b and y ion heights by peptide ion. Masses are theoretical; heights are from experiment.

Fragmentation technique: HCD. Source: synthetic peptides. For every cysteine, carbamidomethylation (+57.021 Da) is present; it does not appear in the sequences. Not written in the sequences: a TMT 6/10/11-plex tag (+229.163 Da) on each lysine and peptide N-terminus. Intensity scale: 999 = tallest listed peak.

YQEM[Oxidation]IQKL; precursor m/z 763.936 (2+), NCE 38
1) 393.234 : 999 = b1
2) 489.360 : 579 = y2
3) 521.292 : 648 = b2
4) 617.418 : 666 = y3
5) 650.335 : 806 = b3
6) 698.389 : 140 = b7^2
7) 730.502 : 386 = y4
8) 797.370 : 140 = b4
9) 877.538 : 53 = y5
10) 910.454 : 53 = b5
11) 1006.580 : 35 = y6
12) 1038.513 : 53 = b6
13) 1134.639 : 53 = y7

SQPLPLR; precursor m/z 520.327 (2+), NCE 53
1) 175.119 : 450 = y1
2) 288.203 : 20 = y2
3) 317.202 : 330 = b1
4) 385.256 : 120 = y3
5) 445.261 : 999 = b2
6) 498.340 : 30 = y4
7) 542.314 : 80 = b3
8) 595.393 : 70 = y5
9) 655.398 : 60 = b4

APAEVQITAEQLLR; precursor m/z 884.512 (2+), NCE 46
1) 175.119 : 889 = y1
2) 288.203 : 130 = y2
3) 301.207 : 999 = b1
4) 398.260 : 100 = b2
5) 401.287 : 100 = y3
6) 469.297 : 220 = b3
7) 529.346 : 280 = y4
8) 598.340 : 969 = b4
9) 658.388 : 50 = y5
10) 697.408 : 330 = b5
11) 729.425 : 80 = y6
12) 825.467 : 350 = b6
13) 830.473 : 90 = y7
14) 938.551 : 50 = b7
15) 943.557 : 60 = y8
16) 1039.599 : 20 = b8
17) 1071.616 : 60 = y9
18) 1110.636 : 10 = b9
19) 1170.684 : 60 = y10
20) 1299.727 : 20 = y11
21) 1370.764 : 20 = y12
22) 1467.817 : 60 = y13

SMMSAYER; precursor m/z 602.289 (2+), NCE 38
1) 175.119 : 999 = y1
2) 304.162 : 60 = y2
3) 317.202 : 260 = b1
4) 448.243 : 240 = b2
5) 467.225 : 50 = y3
6) 538.262 : 60 = y4
7) 579.283 : 250 = b3
8) 625.294 : 120 = y5
9) 666.315 : 480 = b4
10) 737.352 : 749 = b5
11) 756.334 : 120 = y6
12) 887.375 : 160 = y7
13) 900.416 : 250 = b6
14) 1029.458 : 200 = b7

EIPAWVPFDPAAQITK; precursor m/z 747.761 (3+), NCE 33
1) 359.213 : 80 = b1
2) 376.276 : 400 = y1
3) 472.297 : 559 = b2
4) 477.323 : 999 = y2
5) 479.300 : 70 = y7^2
6) 590.407 : 430 = y3
7) 610.348 : 60 = y9^2
8) 640.387 : 549 = b4
9) 658.874 : 180 = y10^2
10) 718.466 : 280 = y4
11) 789.503 : 190 = y5
12) 826.466 : 859 = b5
13) 925.534 : 789 = b6
14) 957.593 : 629 = y7
15) 1072.620 : 60 = y8
16) 1284.683 : 70 = b9
17) 1316.741 : 180 = y10

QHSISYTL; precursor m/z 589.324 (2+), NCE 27
1) 132.102 : 77 = y1
2) 233.150 : 661 = y2
3) 348.206 : 369 = b4^2
4) 358.229 : 61 = b1
5) 391.722 : 999 = b5^2
6) 396.213 : 108 = y3
7) 473.253 : 446 = b6^2
8) 495.288 : 108 = b2
9) 523.777 : 999 = b7^2
10) 582.320 : 200 = b3
11) 695.404 : 538 = b4
12) 782.436 : 369 = b5
13) 945.499 : 277 = b6

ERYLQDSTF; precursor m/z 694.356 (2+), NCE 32
1) 166.086 : 80 = y1
2) 267.134 : 80 = y2
3) 359.213 : 50 = b1
4) 396.234 : 30 = b4^2
5) 460.264 : 70 = b5^2
6) 515.314 : 40 = b2
7) 517.777 : 999 = b6^2
8) 561.293 : 180 = b7^2
9) 611.817 : 190 = b8^2
10) 678.377 : 20 = b3
11) 791.461 : 30 = b4
12) 919.520 : 50 = b5
13) 1029.500 : 50 = y8
14) 1034.547 : 130 = b6
15) 1121.579 : 50 = b7
16) 1222.627 : 20 = b8

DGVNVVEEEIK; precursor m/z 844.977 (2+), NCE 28
1) 345.197 : 729 = b1
2) 376.276 : 999 = y1
3) 402.219 : 190 = b2
4) 489.360 : 629 = y2
5) 501.287 : 559 = b3
6) 615.330 : 490 = b4
7) 618.402 : 380 = y3
8) 714.398 : 689 = b5
9) 747.445 : 470 = y4
10) 813.467 : 559 = b6
11) 876.488 : 529 = y5
12) 942.509 : 360 = b7
13) 975.556 : 569 = y6
14) 1071.552 : 230 = b8
15) 1074.624 : 170 = y7
16) 1188.667 : 340 = y8
17) 1200.595 : 420 = b9
18) 1287.736 : 30 = y9
19) 1313.679 : 290 = b10
20) 1344.757 : 310 = y10

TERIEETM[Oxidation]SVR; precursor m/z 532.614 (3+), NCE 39
1) 175.119 : 999 = y1
2) 274.187 : 160 = y2
3) 305.155 : 20 = y5^2
4) 308.684 : 470 = b3^2
5) 331.218 : 100 = b1
6) 361.219 : 210 = y3
7) 365.226 : 30 = b4^2
8) 429.748 : 539 = b5^2
9) 460.260 : 220 = b2
10) 494.269 : 300 = b6^2
11) 508.255 : 50 = y4
12) 544.793 : 230 = b7^2
13) 568.790 : 40 = y9^2
14) 609.302 : 90 = y5
15) 618.311 : 120 = b8^2
16) 633.311 : 10 = y10^2
17) 661.827 : 150 = b9^2
18) 711.361 : 30 = b10^2
19) 738.345 : 40 = y6
20) 867.388 : 30 = y7